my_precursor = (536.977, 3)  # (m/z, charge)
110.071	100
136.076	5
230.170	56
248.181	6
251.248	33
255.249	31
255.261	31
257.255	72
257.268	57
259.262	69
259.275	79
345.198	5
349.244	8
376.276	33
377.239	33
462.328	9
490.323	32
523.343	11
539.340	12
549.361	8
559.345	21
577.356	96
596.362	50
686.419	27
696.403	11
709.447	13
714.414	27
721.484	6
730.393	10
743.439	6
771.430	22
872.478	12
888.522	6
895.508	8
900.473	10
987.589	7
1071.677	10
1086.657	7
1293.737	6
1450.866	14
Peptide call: (tmt)-FISHGEIGYK(tmt)
Posterior probability: 0.99
Elemental formula: C70[13C]8H119N15[15N]2O19
Calculated mass: 1607.9077 Da
Intensity explained: 57%
Bonds covered: 9 of 9
Source protein: VWFD domain-containing protein (MGAL_10B092382A, A0A8B6HNF8)
Location: 950-959
Observed mass: 1607.909 Da
Fragment ions:
| m/z | ion |
|---|---|
| 110.071 | imm H |
| 136.076 | imm Y |
| 230.170 | intact tag |
| 349.244 | a1 |
| 376.276 | y1 |
| 377.239 | b1 |
| 462.328 | a2 |
| 490.323 | b2 |
| 539.340 | y2 |
| 549.361 | a3 |
| 559.345 | b3-H2O |
| 577.356 | b3 |
| 596.362 | y3 |
| 686.419 | a4 |
| 696.403 | b4-H2O |
| 709.447 | y4 |
| 714.414 | b4 |
| 743.439 | a5 |
| 771.430 | b5 |
| 872.478 | a6 |
| 895.508 | y6 |
| 900.473 | b6 |

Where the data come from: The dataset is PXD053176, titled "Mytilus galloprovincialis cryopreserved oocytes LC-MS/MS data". Derived from Mytilus galloprovincialis. Conditions of this sample: material: oocytes; multiplexed conditions: seawater control, DMSO 1.5 M, ethylene glycol 1.5 M, each cryoprotectant with flash freezing or monitored slow freezing; fraction: 6. Digestion: trypsin. Run on LTQ Orbitrap Elite.